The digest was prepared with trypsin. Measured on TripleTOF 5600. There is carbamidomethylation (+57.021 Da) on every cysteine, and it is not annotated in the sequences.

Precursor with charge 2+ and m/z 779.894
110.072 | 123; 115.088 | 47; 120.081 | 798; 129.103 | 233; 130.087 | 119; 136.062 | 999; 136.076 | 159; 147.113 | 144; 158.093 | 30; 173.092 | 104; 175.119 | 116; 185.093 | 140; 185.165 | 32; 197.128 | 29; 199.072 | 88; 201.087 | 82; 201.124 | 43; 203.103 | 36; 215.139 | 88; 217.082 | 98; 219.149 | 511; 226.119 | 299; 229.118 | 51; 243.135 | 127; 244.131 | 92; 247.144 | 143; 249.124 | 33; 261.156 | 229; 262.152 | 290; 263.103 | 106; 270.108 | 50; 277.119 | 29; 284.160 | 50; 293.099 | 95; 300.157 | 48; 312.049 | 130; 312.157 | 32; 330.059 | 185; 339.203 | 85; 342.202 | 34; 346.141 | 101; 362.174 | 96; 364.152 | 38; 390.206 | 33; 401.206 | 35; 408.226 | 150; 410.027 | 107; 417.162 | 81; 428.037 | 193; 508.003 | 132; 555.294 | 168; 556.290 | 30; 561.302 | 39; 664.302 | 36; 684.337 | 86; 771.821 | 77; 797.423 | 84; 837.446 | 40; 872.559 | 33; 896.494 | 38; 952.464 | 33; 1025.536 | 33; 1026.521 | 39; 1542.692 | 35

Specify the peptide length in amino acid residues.
Number of residues: 13.

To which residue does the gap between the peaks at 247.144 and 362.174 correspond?
The gap comes to 115.030. The residue that fits is aspartate (D), residue mass 115.027.

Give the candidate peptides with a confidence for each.
VFDTAEVIEFFNK [99%]

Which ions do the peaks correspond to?
ion	m/z
y1	147.113
y2	261.156
y3	408.226
y4	555.294
y5	684.337
y6	797.423
y7	896.494
y8	1025.536
b2	247.144
b3	362.174
y1-H2O	129.103
y1-NH3	130.087
y2-NH3	244.131
y6-H2O 2+	390.206
a2	219.149
int AEV	300.157
int EVI	342.202
int FDT-H2O	346.141
int FDT	364.152
int TAEV	401.206
int DTAE	417.162
imm(F)	120.081

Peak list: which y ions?
y1, y2, y3, y4, y5, y6, y7 and y8.

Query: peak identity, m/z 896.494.
mz=896.494; ion=y7; description=the last 7 residues (VIEFFNK), charge 1+

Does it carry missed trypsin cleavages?
Missed sites: 0.